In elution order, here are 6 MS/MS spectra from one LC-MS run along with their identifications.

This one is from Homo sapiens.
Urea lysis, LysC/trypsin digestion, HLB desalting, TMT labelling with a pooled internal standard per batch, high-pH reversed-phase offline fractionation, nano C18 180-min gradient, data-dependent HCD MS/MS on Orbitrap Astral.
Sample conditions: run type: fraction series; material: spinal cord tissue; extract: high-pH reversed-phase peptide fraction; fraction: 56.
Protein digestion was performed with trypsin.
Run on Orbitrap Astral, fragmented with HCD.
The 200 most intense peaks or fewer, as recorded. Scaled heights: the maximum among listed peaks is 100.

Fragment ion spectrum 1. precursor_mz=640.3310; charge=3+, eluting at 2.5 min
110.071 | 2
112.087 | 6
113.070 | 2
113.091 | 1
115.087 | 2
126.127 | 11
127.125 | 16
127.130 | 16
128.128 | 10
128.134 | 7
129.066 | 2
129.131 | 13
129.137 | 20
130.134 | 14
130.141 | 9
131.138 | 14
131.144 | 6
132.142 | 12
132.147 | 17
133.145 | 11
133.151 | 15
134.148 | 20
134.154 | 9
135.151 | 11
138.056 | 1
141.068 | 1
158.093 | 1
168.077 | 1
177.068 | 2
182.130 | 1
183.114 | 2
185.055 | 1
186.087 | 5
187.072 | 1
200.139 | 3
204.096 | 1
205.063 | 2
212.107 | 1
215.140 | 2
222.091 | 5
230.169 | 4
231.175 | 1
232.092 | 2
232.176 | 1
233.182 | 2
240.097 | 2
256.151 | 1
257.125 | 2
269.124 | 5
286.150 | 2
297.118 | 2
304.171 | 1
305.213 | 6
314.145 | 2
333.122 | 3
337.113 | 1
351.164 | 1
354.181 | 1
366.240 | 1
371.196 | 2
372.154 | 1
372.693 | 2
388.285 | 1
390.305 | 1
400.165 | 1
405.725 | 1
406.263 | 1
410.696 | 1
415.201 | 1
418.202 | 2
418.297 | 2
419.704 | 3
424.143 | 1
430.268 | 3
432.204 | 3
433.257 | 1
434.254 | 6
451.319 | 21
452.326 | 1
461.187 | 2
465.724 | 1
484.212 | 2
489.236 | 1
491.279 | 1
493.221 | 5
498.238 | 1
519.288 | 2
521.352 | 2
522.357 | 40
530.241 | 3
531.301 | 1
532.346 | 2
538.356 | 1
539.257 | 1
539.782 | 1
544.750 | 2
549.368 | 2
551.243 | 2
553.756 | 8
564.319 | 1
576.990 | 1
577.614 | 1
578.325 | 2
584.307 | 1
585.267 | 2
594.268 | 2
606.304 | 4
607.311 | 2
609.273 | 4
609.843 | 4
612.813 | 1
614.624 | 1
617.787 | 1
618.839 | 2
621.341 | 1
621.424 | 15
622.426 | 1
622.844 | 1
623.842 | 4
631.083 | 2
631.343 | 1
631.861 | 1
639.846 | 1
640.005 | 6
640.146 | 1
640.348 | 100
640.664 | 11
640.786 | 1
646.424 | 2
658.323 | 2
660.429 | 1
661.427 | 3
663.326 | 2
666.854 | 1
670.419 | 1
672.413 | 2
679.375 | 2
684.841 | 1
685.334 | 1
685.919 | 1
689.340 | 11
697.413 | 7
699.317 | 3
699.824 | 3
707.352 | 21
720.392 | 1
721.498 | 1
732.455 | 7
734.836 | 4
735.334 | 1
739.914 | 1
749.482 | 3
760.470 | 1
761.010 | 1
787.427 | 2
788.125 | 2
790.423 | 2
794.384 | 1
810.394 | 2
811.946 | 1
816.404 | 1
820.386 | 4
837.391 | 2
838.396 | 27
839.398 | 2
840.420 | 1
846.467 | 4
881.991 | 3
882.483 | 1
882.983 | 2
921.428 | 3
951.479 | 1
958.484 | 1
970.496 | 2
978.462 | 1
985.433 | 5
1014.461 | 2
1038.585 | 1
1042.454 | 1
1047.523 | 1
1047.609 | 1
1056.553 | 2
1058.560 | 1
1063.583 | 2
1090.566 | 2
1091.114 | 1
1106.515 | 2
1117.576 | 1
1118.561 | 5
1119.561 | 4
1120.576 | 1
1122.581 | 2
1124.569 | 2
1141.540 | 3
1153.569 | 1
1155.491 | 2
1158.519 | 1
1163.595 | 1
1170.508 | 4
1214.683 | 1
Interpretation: [TMTpro]-EGDTMM[Oxidation]GQQVAK[TMTpro] [99%]
Fragment matches: 522.36 = y2; 838.40 = b5; 707.35 = b4; 451.32 = y1; 134.15 = tag reporter; 129.14 = tag reporter; 132.15 = tag reporter; 127.13 = tag reporter; 127.13 = tag reporter; 621.42 = y3; 133.15 = tag reporter; 131.14 = tag reporter; 130.13 = tag reporter; 129.13 = tag reporter; 132.14 = tag reporter; 689.34 = b4-18; 133.15 = tag reporter; 126.13 = tag reporter; 135.15 = tag reporter; 128.13 = tag reporter; 130.14 = tag reporter; 134.15 = tag reporter; 128.13 = tag reporter; 732.46 = y4-17; 305.21 = cleaved tag; 434.25 = b1; 131.14 = tag reporter; 985.43 = b6; 186.09 = int GQ; 1170.51 = b8; 606.30 = b3; 820.39 = b5-18; 333.12 = int M[Oxidation]GQ; 749.48 = y4; 921.43 = b6-64; 205.06 = int M[Oxidation]G; 839.40 = b5 isotope; 257.13 = int QQ; 810.39 = a5; 314.15 = int GQQ; 1106.52 = b8-64; 607.31 = b3 isotope; 177.07 = int M[Oxidation]G-28; 491.28 = b2; 1042.45 = b7; 622.43 = y3 isotope; 452.33 = y1 isotope; 158.09 = int GQ-28; 406.26 = a1

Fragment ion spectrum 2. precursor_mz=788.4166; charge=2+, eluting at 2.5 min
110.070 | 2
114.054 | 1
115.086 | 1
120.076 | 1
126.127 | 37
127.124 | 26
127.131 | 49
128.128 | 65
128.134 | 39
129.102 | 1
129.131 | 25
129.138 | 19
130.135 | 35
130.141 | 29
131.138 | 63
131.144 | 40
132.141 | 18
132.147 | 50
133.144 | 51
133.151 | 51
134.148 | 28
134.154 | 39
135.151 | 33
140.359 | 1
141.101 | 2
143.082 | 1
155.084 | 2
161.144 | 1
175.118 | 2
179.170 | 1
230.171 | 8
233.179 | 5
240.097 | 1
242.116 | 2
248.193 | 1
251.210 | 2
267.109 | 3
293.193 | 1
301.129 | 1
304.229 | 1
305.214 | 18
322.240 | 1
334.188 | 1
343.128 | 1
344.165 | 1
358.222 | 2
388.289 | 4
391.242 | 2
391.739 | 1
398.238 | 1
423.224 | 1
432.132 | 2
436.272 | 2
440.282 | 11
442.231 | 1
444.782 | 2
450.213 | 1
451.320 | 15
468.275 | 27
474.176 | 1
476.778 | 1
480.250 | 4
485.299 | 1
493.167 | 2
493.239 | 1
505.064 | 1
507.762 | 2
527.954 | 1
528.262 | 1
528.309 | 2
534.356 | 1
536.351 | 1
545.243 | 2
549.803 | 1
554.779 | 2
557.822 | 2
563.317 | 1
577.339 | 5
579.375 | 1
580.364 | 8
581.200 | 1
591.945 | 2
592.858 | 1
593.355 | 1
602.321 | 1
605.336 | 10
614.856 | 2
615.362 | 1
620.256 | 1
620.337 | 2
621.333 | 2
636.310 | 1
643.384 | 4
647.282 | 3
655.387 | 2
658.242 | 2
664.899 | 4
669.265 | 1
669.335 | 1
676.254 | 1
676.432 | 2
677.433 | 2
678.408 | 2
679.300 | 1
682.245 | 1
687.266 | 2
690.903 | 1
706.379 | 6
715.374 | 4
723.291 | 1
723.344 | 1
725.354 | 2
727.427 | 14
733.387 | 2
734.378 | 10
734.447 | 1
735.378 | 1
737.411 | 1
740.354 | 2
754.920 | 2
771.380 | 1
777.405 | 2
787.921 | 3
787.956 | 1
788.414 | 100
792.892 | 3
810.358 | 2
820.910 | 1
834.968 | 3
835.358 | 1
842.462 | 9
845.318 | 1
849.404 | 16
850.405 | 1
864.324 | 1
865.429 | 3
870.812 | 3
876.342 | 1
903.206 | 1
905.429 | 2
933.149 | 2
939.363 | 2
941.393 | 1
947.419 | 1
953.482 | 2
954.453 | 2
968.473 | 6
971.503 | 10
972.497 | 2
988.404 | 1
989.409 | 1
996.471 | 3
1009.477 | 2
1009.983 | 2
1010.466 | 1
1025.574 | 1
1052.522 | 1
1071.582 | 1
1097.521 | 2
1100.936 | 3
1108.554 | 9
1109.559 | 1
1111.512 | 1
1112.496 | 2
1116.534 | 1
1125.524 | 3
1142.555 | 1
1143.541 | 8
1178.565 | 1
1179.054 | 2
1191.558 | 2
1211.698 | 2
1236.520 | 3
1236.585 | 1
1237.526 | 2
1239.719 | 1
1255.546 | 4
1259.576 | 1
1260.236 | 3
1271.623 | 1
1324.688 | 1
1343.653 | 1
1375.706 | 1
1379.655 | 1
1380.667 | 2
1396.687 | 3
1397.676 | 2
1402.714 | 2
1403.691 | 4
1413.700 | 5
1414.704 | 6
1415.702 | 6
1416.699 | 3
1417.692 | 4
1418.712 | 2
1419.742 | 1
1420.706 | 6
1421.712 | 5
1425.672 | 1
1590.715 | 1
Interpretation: [TMTpro]-YHEDFEK[TMTpro] [99%]
Fragment matches: 788.41 = precursor^2; 128.13 = tag reporter; 131.14 = tag reporter; 133.15 = tag reporter; 133.14 = tag reporter; 132.15 = tag reporter; 127.13 = tag reporter; 131.14 = tag reporter; 134.15 = tag reporter; 128.13 = tag reporter; 126.13 = tag reporter; 130.14 = tag reporter; 135.15 = tag reporter; 130.14 = tag reporter; 134.15 = tag reporter; 468.28 = b1; 127.12 = tag reporter; 129.13 = tag reporter; 129.14 = tag reporter; 132.14 = tag reporter; 305.21 = cleaved tag; 849.40 = b4; 451.32 = y1; 727.43 = y3; 440.28 = a1; 734.38 = b3; 605.34 = b2; 971.50 = y5; 842.46 = y4; 1108.55 = y6; 580.36 = y2; 706.38 = a3; 968.47 = a5; 577.34 = a2; 267.11 = int HE; 1125.52 = b6; 996.47 = b5; 554.78 = y6^2; 110.07 = imm(H); 1097.52 = a6; 953.48 = y5-18; 850.41 = b4 isotope; 1109.56 = y6 isotope; 735.38 = b3 isotope

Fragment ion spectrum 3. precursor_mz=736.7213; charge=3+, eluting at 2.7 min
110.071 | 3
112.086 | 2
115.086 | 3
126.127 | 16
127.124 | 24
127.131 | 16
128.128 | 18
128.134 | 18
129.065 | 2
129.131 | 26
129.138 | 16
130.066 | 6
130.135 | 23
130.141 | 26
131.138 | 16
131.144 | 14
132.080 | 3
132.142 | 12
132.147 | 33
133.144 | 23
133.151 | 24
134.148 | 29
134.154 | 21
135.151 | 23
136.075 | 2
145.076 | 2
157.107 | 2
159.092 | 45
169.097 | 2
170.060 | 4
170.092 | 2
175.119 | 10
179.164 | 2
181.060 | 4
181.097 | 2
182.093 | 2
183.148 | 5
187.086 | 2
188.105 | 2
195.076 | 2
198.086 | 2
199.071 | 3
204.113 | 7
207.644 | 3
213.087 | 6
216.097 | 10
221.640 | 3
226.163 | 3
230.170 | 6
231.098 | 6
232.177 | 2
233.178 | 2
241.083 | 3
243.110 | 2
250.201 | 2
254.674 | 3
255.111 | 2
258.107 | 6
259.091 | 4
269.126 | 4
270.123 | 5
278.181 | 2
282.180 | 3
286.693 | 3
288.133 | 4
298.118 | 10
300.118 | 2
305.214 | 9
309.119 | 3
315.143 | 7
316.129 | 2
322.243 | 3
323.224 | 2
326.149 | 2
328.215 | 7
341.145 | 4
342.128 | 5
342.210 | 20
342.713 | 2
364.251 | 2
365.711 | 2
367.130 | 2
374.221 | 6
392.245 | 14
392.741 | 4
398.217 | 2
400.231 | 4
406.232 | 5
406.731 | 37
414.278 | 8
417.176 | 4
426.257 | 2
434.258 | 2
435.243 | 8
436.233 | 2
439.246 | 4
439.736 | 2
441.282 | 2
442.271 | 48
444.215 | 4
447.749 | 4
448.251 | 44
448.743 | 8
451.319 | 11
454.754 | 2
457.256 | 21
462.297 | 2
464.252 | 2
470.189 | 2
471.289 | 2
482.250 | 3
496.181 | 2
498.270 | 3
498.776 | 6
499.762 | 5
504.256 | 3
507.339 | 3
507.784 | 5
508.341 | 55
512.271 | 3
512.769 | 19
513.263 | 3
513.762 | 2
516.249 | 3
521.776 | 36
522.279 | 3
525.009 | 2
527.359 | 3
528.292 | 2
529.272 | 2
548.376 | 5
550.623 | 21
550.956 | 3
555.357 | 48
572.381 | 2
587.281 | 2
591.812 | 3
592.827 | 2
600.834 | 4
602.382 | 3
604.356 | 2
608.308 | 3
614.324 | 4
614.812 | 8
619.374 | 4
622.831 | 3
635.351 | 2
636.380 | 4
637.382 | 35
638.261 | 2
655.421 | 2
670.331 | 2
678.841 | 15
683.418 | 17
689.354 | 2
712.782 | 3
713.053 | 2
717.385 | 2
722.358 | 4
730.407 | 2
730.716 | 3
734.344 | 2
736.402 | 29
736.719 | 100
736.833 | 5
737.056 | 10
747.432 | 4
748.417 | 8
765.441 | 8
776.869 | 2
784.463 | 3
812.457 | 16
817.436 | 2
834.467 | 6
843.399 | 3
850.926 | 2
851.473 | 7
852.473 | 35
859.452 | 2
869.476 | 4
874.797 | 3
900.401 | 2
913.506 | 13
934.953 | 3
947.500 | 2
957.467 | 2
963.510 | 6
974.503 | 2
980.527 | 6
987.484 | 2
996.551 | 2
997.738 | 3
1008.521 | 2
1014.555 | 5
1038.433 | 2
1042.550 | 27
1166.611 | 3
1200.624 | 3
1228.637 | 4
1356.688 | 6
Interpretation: [TMTpro]-HIQETEWQSQEGK[TMTpro] [99%]
Fragment matches: 736.72 = precursor^3; 508.34 = y2; 555.36 = b2; 442.27 = b1; 159.09 = imm(W); 448.25 = b5-18^2; 406.73 = b4^2; 521.78 = b6^2; 852.47 = y5; 637.38 = y3; 132.15 = tag reporter; 134.15 = tag reporter; 1042.55 = b6; 130.14 = tag reporter; 129.13 = tag reporter; 127.12 = tag reporter; 133.15 = tag reporter; 130.14 = tag reporter; 135.15 = tag reporter; 133.14 = tag reporter; 134.15 = tag reporter; 457.26 = b5^2; 342.21 = b3^2; 512.77 = b6-18^2; 128.13 = tag reporter; 128.13 = tag reporter; 683.42 = b3; 127.13 = tag reporter; 131.14 = tag reporter; 812.46 = b4; 126.13 = tag reporter; 129.14 = tag reporter; 678.84 = b8^2; 131.14 = tag reporter; 913.51 = b5; 132.14 = tag reporter; 451.32 = y1; 216.10 = int QS; 737.06 = precursor^3 isotope; 298.12 = int EW-18; 305.21 = cleaved tag; 414.28 = a1; 748.42 = y4-17; 765.44 = y4; 448.74 = b5-17^2; 614.81 = b7^2; 315.14 = int WQ; 834.47 = y5-18; 963.51 = y6-17; 374.22 = y4-18^2; 980.53 = y6; 231.10 = int ET; 213.09 = int ET-18; 258.11 = int QE; 1356.69 = b8; 1014.56 = a6; 747.43 = y4-18; 288.13 = int EW-28; 417.18 = int TEW; 619.37 = y3-18; 722.36 = b9^2; 1228.64 = b7; 513.26 = b6-17^2; 226.16 = y1^2; 110.07 = imm(H); 1200.62 = a7; 522.28 = b6^2 isotope; 784.46 = a4; 254.67 = y2^2; 527.36 = a2; 730.72 = precursor-18^3; 482.25 = y6-17^2; 221.64 = b1^2; 1166.61 = y7; 342.71 = b3^2 isotope; 316.13 = int EW; 278.18 = b2^2; 670.33 = b8-17^2; 198.09 = int QS-18; 398.22 = b4-17^2; 655.42 = a3; 513.76 = b6-17^2 isotope

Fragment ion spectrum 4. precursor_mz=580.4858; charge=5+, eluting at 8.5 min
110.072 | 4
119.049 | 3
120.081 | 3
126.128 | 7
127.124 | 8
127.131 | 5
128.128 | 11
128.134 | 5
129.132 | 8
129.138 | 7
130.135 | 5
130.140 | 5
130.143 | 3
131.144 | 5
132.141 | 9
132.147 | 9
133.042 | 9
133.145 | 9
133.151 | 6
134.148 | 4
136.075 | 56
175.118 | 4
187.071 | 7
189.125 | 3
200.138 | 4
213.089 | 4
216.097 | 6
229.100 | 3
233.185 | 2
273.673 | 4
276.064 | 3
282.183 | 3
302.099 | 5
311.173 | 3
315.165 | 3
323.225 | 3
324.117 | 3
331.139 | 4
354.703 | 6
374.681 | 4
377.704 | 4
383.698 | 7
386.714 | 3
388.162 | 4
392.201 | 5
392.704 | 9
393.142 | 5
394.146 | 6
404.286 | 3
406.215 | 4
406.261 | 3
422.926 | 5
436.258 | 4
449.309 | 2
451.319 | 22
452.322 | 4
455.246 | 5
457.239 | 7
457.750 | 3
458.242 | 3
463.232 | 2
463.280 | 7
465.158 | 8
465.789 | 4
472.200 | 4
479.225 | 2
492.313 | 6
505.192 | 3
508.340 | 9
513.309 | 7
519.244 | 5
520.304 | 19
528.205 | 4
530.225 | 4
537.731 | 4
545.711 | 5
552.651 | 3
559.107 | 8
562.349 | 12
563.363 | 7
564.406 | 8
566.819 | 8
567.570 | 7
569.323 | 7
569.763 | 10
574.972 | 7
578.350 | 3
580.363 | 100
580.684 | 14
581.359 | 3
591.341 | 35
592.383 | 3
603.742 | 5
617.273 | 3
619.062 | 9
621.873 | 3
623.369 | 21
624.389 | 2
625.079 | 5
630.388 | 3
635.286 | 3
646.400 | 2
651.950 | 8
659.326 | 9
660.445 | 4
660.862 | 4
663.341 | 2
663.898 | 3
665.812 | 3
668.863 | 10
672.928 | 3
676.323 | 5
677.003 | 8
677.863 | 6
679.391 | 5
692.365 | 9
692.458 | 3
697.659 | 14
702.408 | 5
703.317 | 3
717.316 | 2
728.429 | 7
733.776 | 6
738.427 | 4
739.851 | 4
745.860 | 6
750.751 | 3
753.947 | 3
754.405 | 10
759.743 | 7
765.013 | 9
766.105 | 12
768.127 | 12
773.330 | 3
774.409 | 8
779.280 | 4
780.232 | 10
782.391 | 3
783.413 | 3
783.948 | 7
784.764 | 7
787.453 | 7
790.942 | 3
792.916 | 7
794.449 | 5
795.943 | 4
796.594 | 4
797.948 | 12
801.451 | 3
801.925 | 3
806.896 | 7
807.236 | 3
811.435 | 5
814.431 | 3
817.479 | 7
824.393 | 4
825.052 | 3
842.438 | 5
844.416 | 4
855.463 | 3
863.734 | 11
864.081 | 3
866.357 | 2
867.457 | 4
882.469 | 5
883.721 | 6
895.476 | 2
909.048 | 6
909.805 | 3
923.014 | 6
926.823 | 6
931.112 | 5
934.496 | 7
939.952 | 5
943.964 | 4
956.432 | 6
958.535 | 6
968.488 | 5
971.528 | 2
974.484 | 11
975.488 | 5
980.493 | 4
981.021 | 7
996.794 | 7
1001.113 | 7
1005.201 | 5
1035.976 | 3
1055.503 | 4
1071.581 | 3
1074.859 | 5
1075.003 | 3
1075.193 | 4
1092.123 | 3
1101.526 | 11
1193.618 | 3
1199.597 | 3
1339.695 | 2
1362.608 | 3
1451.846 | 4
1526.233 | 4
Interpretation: [TMTpro]-TGGAYGEDLGADYNLSQVC[Carbamidomethyl]DGK[TMTpro] [90%]
Fragment matches: 136.08 = imm(Y); 591.34 = b4; 451.32 = y1; 623.37 = y3; 520.30 = b3; 128.13 = tag reporter; 754.41 = b5; 132.15 = tag reporter; 508.34 = y2; 133.15 = tag reporter; 133.04 = imm(C(cam)); 132.14 = tag reporter; 129.13 = tag reporter; 127.12 = tag reporter; 465.16 = int YGED; 126.13 = tag reporter; 129.14 = tag reporter; 463.28 = b2; 133.15 = tag reporter; 492.31 = a3; 393.14 = int DYN; 128.13 = tag reporter; 130.14 = tag reporter; 882.47 = y5; 131.14 = tag reporter; 811.44 = b6; 127.13 = tag reporter; 302.10 = int GED; 130.14 = tag reporter; 392.20 = y4^2; 134.15 = tag reporter; 388.16 = int QVC[Carbamidomethyl]; 452.32 = y1 isotope; 1055.50 = b8; 130.14 = tag reporter; 1035.98 = y16-17^2; 406.26 = b1; 1193.62 = y8-17; 315.17 = int NLS

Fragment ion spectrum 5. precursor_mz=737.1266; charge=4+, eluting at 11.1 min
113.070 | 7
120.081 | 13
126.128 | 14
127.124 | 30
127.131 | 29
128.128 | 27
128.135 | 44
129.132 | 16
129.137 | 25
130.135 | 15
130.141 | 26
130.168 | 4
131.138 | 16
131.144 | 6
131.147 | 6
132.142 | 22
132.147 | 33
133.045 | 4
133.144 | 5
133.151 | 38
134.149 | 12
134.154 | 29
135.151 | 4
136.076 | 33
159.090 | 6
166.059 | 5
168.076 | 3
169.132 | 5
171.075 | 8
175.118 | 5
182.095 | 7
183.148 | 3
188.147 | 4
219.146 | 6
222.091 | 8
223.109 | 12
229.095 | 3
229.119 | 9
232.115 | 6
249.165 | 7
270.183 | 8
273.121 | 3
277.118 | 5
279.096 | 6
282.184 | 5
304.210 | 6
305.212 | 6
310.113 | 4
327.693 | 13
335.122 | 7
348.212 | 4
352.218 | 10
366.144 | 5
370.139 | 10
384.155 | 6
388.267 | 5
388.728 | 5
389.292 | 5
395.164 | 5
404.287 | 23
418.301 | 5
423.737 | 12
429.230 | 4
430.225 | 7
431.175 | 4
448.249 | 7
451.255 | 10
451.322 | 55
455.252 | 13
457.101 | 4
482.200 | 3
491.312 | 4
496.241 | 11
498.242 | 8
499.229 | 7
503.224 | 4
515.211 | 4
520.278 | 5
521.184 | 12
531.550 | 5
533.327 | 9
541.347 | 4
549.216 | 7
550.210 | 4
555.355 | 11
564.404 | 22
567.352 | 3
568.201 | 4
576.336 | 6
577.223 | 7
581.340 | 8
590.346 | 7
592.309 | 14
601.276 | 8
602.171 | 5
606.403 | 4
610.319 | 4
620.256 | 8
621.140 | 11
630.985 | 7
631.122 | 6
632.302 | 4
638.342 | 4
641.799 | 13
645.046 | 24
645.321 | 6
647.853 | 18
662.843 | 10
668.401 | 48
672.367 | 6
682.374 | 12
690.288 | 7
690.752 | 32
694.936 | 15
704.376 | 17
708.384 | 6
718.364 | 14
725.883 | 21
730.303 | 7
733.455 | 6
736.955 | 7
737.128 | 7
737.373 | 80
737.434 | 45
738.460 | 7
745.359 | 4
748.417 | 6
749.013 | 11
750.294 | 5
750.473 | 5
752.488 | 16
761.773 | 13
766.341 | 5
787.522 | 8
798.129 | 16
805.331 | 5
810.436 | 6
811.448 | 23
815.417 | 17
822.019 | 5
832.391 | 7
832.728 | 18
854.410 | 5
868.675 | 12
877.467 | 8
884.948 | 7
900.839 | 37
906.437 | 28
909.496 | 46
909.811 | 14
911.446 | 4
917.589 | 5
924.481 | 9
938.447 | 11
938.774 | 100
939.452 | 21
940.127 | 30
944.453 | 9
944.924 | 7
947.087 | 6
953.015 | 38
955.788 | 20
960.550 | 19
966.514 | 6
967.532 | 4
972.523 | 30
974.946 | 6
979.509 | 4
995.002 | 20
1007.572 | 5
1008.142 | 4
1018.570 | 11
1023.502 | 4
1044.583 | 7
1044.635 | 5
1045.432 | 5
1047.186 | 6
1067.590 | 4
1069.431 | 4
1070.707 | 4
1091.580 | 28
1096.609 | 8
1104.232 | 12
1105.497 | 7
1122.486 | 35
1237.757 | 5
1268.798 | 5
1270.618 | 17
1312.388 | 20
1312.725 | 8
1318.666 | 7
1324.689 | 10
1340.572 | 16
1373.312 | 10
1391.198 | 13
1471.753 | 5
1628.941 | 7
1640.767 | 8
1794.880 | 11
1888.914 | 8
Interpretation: [TMTpro]-VYDQVGTQEFEDVSYESTLK[TMTpro] [99%]
Fragment matches: 451.32 = y1; 909.50 = b5; 128.14 = tag reporter; 133.15 = tag reporter; 132.15 = tag reporter; 136.08 = imm(Y); 127.12 = tag reporter; 134.15 = tag reporter; 127.13 = tag reporter; 128.13 = tag reporter; 130.14 = tag reporter; 129.14 = tag reporter; 404.29 = b1; 564.40 = y2; 132.14 = tag reporter; 129.13 = tag reporter; 131.14 = tag reporter; 752.49 = y4; 130.14 = tag reporter; 126.13 = tag reporter; 120.08 = imm(F); 682.37 = b3; 134.15 = tag reporter; 1324.69 = b9; 737.13 = precursor^4; 1044.58 = y6; 966.51 = b6; 810.44 = b4; 131.14 = tag reporter; 131.15 = tag reporter; 1471.75 = b10; 133.14 = tag reporter; 1067.59 = b7; 135.15 = tag reporter; 567.35 = b2

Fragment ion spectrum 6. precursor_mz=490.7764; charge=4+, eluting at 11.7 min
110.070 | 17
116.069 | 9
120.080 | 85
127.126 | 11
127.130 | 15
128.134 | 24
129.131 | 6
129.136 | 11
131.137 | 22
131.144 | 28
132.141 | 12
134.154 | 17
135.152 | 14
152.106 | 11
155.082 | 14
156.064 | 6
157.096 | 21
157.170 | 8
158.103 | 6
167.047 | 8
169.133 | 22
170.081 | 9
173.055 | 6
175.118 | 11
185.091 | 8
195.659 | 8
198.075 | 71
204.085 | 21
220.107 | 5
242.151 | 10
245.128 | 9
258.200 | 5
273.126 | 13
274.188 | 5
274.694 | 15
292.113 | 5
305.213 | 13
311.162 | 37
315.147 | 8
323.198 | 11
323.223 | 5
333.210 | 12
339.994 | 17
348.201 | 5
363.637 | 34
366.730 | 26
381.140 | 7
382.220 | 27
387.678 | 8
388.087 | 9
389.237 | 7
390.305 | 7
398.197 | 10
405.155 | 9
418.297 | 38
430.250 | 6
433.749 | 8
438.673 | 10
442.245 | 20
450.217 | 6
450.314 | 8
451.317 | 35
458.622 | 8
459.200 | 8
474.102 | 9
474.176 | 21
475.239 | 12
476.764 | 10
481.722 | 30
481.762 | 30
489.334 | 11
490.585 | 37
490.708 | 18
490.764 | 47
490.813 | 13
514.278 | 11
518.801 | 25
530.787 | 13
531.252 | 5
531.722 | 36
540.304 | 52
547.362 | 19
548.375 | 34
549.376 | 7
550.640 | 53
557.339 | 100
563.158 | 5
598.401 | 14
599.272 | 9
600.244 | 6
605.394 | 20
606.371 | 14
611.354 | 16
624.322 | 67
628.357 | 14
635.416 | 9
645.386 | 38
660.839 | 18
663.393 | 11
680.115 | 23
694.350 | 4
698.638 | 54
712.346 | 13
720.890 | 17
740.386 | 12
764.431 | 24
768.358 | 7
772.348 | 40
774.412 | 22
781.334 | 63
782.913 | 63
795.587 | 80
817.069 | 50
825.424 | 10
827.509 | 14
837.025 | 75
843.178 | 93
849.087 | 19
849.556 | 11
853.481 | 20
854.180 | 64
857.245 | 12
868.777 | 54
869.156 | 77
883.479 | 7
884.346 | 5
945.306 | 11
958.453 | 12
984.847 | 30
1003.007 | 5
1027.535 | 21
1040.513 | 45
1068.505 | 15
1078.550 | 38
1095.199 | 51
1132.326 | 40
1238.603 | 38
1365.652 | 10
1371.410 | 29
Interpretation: [TMTpro]-IMNTFSVMPSPK[TMTpro] [90%]
Fragment matches: 120.08 = imm(F); 418.30 = b1; 451.32 = y1; 548.38 = y2; 131.14 = tag reporter; 366.73 = y4^2; 128.13 = tag reporter; 764.43 = b4; 131.14 = tag reporter; 134.15 = tag reporter; 274.69 = y2^2; 127.13 = tag reporter; 135.15 = tag reporter; 305.21 = cleaved tag; 132.14 = tag reporter; 663.39 = b3; 129.14 = tag reporter; 127.13 = tag reporter; 635.42 = y3; 390.31 = a1; 549.38 = y2 isotope; 129.13 = tag reporter